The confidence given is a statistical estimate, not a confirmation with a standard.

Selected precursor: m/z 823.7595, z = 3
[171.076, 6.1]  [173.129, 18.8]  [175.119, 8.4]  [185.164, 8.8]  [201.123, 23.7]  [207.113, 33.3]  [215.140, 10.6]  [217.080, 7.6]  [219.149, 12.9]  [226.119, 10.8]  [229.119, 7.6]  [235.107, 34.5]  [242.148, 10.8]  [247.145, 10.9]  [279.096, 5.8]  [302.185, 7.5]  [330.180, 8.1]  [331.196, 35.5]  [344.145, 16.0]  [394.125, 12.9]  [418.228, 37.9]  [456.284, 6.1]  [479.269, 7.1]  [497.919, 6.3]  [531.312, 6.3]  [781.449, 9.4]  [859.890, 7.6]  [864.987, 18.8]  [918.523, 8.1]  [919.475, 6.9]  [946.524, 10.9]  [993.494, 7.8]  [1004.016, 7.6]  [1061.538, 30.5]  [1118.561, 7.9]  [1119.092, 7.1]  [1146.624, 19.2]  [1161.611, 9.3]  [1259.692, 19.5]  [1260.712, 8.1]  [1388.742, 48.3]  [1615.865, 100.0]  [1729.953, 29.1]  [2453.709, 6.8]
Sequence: FSLDDYLGAVELDLHHLISPSK, 0.99
Modifications: none; Calculated mass: 2468.2587 Da; Matched intensity: 75%; Cleavages seen: 16 of 21; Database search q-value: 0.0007; Measured neutral mass: 2468.257 Da; Residues the ladder does not order: G8-V10, D13-L14, H16-L17, S21-K22
Peaks accounted for:
mz,ion
173.129,int. SL-CO
201.123,int. SL
207.113,a2
229.119,int. LD
235.107,b2
242.148,int. LGA
279.096,int. DY
330.180,b3-H2O
331.196,y3
344.145,int. LDD
394.125,int. DDY
418.228,y4
531.312,y5
781.449,y7
864.987,y16++
918.523,y8
946.524,y17++
1004.016,y18++
1061.538,y19++
1118.561,b20++
1146.624,y10
1161.611,y21++
1259.692,y11
1388.742,y12
1615.865,y15

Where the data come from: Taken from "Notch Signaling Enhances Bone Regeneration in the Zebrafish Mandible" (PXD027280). The origin of the sample is Danio rerio. Experimental condition: material: regenerating mandible tissue. Protease used: trypsin. Recorded on Q Exactive HF. Where isotope peaks gave a fragment's charge, it was converted to its singly charged m/z.